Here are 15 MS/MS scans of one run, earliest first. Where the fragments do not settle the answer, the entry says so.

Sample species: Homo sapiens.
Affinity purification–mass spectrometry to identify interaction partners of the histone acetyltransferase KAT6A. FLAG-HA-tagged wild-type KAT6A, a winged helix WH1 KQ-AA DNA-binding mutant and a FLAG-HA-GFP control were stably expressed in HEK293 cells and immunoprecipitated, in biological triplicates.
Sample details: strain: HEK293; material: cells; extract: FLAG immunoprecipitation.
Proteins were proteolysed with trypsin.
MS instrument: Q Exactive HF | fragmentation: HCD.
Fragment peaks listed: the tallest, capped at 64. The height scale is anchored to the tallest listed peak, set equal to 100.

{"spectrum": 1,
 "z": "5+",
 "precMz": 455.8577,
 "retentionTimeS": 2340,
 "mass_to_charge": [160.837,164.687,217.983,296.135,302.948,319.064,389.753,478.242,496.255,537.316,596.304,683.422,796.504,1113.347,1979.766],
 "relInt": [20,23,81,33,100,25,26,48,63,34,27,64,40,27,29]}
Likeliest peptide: SAHVTVSGGTPKGEAVLGTHKLK via the M+1 peak
Conf.: 60%
Observed mass: 2274.252 Da (M+1 peak)
Peak labels: {"683.42": "y6", "796.50": "y7", "296.14": "b3", "496.26": "b5", "389.75": "y7-H2O++", "478.24": "b5-H2O"}

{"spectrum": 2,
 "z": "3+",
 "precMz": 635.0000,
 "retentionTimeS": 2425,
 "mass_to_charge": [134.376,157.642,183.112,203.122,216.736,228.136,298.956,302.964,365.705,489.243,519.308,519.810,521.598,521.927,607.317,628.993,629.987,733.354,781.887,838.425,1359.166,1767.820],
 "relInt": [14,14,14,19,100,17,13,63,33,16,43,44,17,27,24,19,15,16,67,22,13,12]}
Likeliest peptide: QVLPHDSLPAN(deam)SQPSRR
Conf.: 75%
Lower-ranked matches: QVLPHDSLPANSQ(deam)PSRR - 10%
Too few site-determining ions to place the modification firmly.
Source protein: Histone acetyltransferase KAT6A (KAT6A, Q92794)
Observed mass: 1901.978 Da
Peak labels under the best match: {"365.71": "y6++", "607.32": "y11++", "733.35": "y13++", "781.89": "y14++", "838.43": "y15++", "228.14": "b2", "628.99": "precursor-H2O+++"}

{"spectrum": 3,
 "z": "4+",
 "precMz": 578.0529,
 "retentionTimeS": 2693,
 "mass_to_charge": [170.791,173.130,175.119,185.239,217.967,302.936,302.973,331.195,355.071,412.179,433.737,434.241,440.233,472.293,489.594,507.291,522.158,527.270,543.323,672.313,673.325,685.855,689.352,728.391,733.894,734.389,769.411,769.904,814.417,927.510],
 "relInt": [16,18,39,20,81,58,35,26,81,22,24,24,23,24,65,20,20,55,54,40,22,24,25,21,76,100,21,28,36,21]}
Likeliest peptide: EKADEVVAPGQEKISSLSGAHR via the M+1 peak
Conf.: 85%
Matched intensity: 34%
Source protein: Probable ATP-dependent RNA helicase DHX37 (DHX37, Q8IY37)
Observed mass: 2308.182 Da (M+1 peak)
Peak labels: {"175.12": "y1", "440.23": "y4", "527.27": "y5", "814.42": "y8", "927.51": "y9", "733.89": "y14++", "489.59": "y14+++", "769.41": "y15++", "672.31": "b6"}

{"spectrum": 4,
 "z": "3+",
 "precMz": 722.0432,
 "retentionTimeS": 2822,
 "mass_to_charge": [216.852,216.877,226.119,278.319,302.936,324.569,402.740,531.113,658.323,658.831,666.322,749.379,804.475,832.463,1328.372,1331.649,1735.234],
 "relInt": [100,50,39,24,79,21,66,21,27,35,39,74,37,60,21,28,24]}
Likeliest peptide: RVKEGYVPQEEVPVYENK via the M+1 peak
Conf.: 60%
Observed mass: 2163.108 Da (M+1 peak)
Peak labels: {"749.38": "y6", "1331.65": "y11", "666.32": "y11++", "832.46": "b7", "658.32": "b11++", "658.83": "b11++ isotope"}

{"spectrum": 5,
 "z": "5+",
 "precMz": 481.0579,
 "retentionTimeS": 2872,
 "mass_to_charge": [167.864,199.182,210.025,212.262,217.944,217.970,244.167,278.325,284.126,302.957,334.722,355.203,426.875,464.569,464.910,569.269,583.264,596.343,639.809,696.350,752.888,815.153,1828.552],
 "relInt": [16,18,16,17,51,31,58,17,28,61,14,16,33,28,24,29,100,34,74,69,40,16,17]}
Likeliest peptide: SSRGNGHFQGHLLLPGEQIQPK via the M+1 peak
Conf.: 60%
Observed mass: 2400.253 Da (M+1 peak)
Peak labels: {"244.17": "y2", "583.26": "b11++", "639.81": "b12++", "426.88": "b12+++", "696.35": "b13++", "464.57": "b13+++", "752.89": "b14++", "355.20": "y3-NH3", "596.34": "y5-NH3", "284.13": "PGE internal"}

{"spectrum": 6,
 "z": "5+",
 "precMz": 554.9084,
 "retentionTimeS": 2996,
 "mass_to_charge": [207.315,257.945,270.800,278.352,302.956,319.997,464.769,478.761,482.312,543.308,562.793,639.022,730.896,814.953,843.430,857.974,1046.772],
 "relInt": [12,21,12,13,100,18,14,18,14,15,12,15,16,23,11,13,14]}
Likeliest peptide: RKGEVASDLVSPANQELHVEKPLPR via the M+1 peak
Conf.: 60%
Observed mass: 2769.506 Da (M+1 peak)
Peak labels: {"482.31": "y4", "543.31": "y14+++", "857.97": "y15++", "843.43": "b8", "478.76": "b9++"}

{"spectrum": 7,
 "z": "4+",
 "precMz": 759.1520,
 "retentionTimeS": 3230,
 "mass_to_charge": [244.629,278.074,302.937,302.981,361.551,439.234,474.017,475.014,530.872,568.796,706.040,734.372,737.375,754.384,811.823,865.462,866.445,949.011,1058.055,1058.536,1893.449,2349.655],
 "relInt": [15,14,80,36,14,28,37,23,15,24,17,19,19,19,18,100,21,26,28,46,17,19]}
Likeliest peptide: SLTHPPTIAPEGSRPQGGLPSSKLDSGFAK via the M+1 peak
Conf.: 55%
Observed mass: 3032.579 Da (M+1 peak)
Peak labels: {"737.38": "y7", "865.46": "y8", "568.80": "y11++", "1058.06": "y21++", "439.23": "b4", "734.37": "b7", "949.01": "b19++", "754.38": "precursor-H2O++++"}

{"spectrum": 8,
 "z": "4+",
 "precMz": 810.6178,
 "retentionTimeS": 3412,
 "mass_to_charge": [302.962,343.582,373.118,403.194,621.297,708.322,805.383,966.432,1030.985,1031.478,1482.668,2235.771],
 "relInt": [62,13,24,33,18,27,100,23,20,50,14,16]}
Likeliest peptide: KKDGDPDSQEQQLLDFSEPDC(cam)PSSSANSR via the M+2 peak
Conf.: 60%
Observed mass: 3238.442 Da (M+2 peak)
Peak labels: {"621.30": "y6", "708.32": "y7", "805.38": "y8", "403.19": "y8++", "1030.99": "b18++", "373.12": "PDC(cam) internal"}

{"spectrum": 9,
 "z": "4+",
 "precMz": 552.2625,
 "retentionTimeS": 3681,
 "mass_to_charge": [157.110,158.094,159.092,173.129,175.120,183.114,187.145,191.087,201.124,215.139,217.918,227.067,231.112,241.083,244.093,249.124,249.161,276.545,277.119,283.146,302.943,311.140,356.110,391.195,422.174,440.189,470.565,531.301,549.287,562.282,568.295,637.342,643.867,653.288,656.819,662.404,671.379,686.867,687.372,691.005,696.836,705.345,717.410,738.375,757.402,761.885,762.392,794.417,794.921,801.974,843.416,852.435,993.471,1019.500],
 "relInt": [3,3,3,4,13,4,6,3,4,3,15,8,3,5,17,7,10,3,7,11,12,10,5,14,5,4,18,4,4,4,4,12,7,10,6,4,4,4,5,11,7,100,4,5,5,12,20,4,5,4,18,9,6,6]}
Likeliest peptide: DQEFYIPYRPKDFDSER via the M+1 peak
Conf.: 99%
Matched intensity: 63%
Source protein: ATP-dependent RNA helicase DDX54 (DDX54, Q8TDD1)
Observed mass: 2205.021 Da (M+1 peak)
Peak labels: {"175.12": "y1", "391.20": "y3", "653.29": "y5", "993.47": "y8", "656.82": "y10++", "705.35": "y11++", "470.57": "y11+++", "761.89": "y12++", "843.42": "y13++", "244.09": "b2", "157.11": "y1-H2O", "158.09": "y1-NH3", "440.19": "y7-NH3++", "696.84": "y11-NH3++", "227.07": "b2-NH3", "356.11": "b3-NH3", "249.12": "EF-CO internal", "277.12": "EF internal", "283.15": "FY-CO internal", "311.14": "FY internal", "757.40": "PYRPKD internal", "762.39": "y12++ isotope"}

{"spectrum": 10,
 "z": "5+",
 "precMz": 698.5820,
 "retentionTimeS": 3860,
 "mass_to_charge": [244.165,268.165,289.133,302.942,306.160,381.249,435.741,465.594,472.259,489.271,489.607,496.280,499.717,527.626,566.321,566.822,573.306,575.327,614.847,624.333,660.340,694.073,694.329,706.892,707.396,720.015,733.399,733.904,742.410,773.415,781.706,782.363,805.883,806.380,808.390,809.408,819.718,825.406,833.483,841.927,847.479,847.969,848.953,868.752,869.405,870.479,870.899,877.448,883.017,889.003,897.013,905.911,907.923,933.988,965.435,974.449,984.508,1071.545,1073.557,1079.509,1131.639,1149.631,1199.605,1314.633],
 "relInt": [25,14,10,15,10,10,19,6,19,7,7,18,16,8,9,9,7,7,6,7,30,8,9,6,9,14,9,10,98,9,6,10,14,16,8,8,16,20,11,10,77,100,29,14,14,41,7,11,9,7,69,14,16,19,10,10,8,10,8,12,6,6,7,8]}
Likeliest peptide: KGPKRPQQPNPPSAPLVPGLLDQSNPLSTPMPK via the M+2 peak
Conf.: 98%
Matched intensity: 52%
Source protein: General transcription factor 3C polypeptide 2 (GTF3C2, Q8WUA4)
Observed mass: 3487.874 Da (M+2 peak)
Peak labels: {"244.17": "y2", "472.26": "y4", "573.31": "y5", "660.34": "y6", "773.42": "y7", "870.48": "y8", "435.74": "y8++", "984.51": "y9", "1071.55": "y10", "1199.61": "y11", "1314.63": "y12", "1131.64": "b10", "566.32": "b10++", "614.85": "b11++", "706.89": "b13++", "742.41": "b14++", "527.63": "b15+++", "847.48": "b16++", "897.01": "b17++", "733.40": "b14-H2O++", "733.90": "b14-NH3++", "268.17": "PGL internal", "381.25": "APLV internal", "496.28": "PGLLD internal", "624.33": "PGLLDQ internal", "566.82": "b10++ isotope", "707.40": "b13++ isotope"}

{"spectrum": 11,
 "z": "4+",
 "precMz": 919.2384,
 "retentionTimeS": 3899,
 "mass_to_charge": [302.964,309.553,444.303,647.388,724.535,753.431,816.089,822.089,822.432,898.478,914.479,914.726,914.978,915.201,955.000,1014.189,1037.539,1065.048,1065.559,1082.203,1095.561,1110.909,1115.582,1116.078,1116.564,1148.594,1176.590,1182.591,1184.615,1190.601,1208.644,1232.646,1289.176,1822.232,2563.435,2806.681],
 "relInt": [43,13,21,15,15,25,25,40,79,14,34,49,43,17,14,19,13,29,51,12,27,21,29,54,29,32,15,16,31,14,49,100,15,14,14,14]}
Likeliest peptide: KTLSGFSSTSVLPHTGYIYHSDIVQSLPPDLRR via the M+2 peak
Conf.: 90%
Matched intensity: 58%
Source protein: U4/U6 small nuclear ribonucleoprotein Prp31 (PRPF31, Q8WWY3)
Observed mass: 3672.924 Da (M+2 peak)
Peak labels: {"444.30": "y3", "753.43": "y6", "647.39": "y11++", "898.48": "y15++", "955.00": "y16++", "1065.05": "y18++", "1115.58": "y19++", "1232.65": "y21++", "822.09": "y21+++", "1289.18": "y22++", "1095.56": "b11", "1208.64": "b12", "914.48": "precursor-NH3++++", "914.73": "precursor-NH3++++ isotope", "914.98": "precursor-NH3++++ 2nd isotope", "1065.56": "y18++ isotope", "1116.08": "y19++ isotope"}

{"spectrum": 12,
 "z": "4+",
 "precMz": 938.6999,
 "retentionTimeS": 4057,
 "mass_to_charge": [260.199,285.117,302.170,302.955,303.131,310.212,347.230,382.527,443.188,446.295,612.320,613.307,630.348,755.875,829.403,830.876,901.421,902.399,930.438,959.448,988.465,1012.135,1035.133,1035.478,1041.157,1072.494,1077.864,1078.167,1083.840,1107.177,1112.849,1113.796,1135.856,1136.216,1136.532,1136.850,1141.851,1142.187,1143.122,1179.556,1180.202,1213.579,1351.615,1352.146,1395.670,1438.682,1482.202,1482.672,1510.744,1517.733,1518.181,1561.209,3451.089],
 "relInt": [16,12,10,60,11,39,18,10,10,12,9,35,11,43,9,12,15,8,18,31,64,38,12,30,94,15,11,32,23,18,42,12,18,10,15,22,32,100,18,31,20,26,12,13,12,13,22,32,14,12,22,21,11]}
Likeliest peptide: ITLSSQSASSSSEEGYLERIDGLDFC(cam)RDSNVSLK via the M+1 peak
Conf.: 98%
Matched intensity: 66%
Source protein: Histone acetyltransferase KAT6A (KAT6A, Q92794)
Observed mass: 3750.770 Da (M+1 peak)
Peak labels: {"260.20": "y2", "347.23": "y3", "446.30": "y4", "613.31": "y10++", "1510.74": "y13", "755.88": "y13++", "829.40": "y21+++", "1351.62": "y23++", "901.42": "y23+++", "930.44": "y24+++", "1438.68": "y25++", "959.45": "y25+++", "1482.20": "y26++", "988.47": "y26+++", "1517.73": "y27++", "1012.14": "y27+++", "1561.21": "y28++", "1041.16": "y28+++", "1083.84": "y29+++", "1112.85": "y30+++", "1141.85": "y31+++", "1179.56": "y32+++", "630.35": "b6", "1136.53": "b12", "1035.48": "b28+++", "310.21": "b3-H2O", "302.17": "TLS internal", "303.13": "SSQ internal", "1142.19": "y31+++ isotope"}

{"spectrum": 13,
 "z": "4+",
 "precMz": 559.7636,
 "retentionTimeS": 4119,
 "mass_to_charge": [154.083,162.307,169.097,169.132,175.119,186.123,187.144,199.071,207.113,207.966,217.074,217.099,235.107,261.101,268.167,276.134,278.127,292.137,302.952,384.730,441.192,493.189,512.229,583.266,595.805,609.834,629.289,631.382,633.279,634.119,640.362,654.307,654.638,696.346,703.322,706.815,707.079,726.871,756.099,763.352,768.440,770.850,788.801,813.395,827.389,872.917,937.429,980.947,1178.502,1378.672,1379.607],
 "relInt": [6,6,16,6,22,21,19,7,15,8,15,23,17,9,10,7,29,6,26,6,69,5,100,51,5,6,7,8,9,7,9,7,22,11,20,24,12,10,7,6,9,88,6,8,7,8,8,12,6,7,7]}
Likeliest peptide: GAFSEEYKRLDEDLAAYCR
Conf.: 99%
Matched intensity: 63%
Source protein: 2',3'-cyclic-nucleotide 3'-phosphodiesterase (CNP, P09543)
Observed mass: 2235.025 Da
Peak labels: {"175.12": "y1", "278.13": "y2", "441.19": "y3", "512.23": "y4", "583.27": "y5", "292.14": "y5++", "696.35": "y6", "726.87": "y12++", "872.92": "y14++", "937.43": "y15++", "980.95": "y16++", "654.31": "y16+++", "703.32": "y17+++", "276.13": "b3", "770.85": "b13++", "827.39": "b14++", "261.10": "y2-NH3", "207.11": "FS-CO internal", "217.10": "FS-H2O internal", "235.11": "FS internal", "493.19": "FSEE internal"}

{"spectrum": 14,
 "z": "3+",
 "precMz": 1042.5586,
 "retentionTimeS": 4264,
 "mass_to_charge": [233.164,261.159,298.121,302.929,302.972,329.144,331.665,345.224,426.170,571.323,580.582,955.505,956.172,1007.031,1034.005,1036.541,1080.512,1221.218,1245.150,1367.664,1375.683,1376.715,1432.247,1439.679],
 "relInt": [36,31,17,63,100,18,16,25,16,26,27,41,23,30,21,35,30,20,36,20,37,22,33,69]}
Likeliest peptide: FLIDFSYLLSKREGQAGSPEKPLSDLGR via the M+2 peak
Conf.: 60%
Observed mass: 3124.654 Da (M+2 peak)
Peak labels: {"345.22": "y3", "1432.25": "y26++", "261.16": "b2", "1007.03": "b18++", "233.16": "a2"}

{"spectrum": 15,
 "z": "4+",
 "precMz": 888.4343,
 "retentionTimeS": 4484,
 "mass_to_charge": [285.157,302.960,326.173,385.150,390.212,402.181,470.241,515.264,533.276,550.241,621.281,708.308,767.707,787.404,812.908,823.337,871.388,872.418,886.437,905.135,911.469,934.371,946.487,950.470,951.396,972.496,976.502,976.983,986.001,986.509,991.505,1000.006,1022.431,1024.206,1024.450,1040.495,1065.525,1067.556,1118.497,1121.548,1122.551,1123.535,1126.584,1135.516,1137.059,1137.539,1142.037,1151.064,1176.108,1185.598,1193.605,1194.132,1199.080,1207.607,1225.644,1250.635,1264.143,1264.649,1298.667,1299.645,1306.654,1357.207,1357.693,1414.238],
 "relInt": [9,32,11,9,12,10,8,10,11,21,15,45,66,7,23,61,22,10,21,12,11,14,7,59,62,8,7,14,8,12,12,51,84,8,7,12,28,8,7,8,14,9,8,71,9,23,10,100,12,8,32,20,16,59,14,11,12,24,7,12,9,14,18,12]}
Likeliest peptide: GGEDLRQDQRVEQLFQVMNGILAQDSAC(cam)SQR via the M+2 peak
Conf.: 99%
Matched intensity: 71%
Source protein: DNA-dependent protein kinase catalytic subunit (PRKDC, P78527)
Observed mass: 3549.708 Da (M+2 peak)
Peak labels: {"390.21": "y3", "550.24": "y4", "621.28": "y5", "708.31": "y6", "823.34": "y7", "951.40": "y8", "1022.43": "y9", "1135.52": "y10", "871.39": "b8", "812.91": "b14++", "886.44": "b15++", "950.47": "b16++", "1000.01": "b17++", "1065.53": "b18++", "1122.55": "b19++", "1151.06": "b20++", "767.71": "b20+++", "1207.61": "b21++", "1264.14": "b22++", "1299.65": "b23++", "934.37": "y8-NH3", "1118.50": "y10-NH3", "1137.54": "b10-H2O", "991.51": "b17-NH3++", "1142.04": "b20-H2O++", "1199.08": "b21-NH3++", "285.16": "NGI internal", "402.18": "VMNG internal", "1264.65": "b22++ isotope"}